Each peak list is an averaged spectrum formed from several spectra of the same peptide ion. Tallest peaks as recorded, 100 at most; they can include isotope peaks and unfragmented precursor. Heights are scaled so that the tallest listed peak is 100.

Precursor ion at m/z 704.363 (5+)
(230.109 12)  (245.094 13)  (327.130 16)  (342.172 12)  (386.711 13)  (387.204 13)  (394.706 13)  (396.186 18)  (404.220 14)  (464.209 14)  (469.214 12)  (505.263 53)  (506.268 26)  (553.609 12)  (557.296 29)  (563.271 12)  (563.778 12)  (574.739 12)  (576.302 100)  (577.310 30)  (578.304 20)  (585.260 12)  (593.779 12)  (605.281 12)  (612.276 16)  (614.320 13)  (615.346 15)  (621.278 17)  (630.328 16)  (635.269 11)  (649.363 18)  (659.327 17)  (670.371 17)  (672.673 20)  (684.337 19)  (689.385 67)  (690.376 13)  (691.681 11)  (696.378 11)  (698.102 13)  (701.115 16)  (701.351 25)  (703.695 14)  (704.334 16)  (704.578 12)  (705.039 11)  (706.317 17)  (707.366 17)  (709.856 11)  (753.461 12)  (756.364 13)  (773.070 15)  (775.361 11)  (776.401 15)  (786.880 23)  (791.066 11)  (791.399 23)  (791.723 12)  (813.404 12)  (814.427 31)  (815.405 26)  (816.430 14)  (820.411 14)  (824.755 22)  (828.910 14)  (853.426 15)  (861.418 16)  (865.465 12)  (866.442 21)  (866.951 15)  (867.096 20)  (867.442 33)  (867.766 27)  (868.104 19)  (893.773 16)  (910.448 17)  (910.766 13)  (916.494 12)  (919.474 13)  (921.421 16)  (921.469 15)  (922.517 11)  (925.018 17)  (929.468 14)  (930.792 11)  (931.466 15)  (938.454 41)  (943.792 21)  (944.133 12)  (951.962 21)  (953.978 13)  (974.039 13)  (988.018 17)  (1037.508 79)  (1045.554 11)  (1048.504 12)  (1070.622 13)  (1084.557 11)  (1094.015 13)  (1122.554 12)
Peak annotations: y3 = 404.22, y4 = 505.26, y5 = 576.30, y6 = 689.39, y8 = 919.47, y9 = 1048.50, y18(2+) = 1045.55, b5 = 557.30, b6 = 614.32, b7 = 701.35, b8 = 814.43, b11(2+) = 593.78, b21(3+) = 791.07, b23(3+) = 867.10, b25(3+) = 943.79, y7-H2O(2+) = 386.71, b7-H2O(2+) = 342.17, b11-NH3(2+) = 585.26, b13-NH3(2+) = 706.32, y4 iso1 = 506.27, y5 iso1 = 577.31, y5 iso2 = 578.30, y6 iso1 = 690.38, b21(3+) iso1 = 791.40, b21(3+) iso2 = 791.72, b23(3+) iso1 = 867.44, b23(3+) iso2 = 867.77, b23(3+) iso3 = 868.10, b25(3+) iso1 = 944.13
Best candidate: RLESAGSLENELEVLHQHISQVEETIATTQR, fairly high
Formula: C148H245N45O54
Bonds covered: 13 of 30
Residues the ladder does not order: R1-A5, E9-E11, L12-E13, V14-Q21, E24-T25, T29-R31

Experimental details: The biological material was derived from Zea mays. Note that fragmentation was by CID.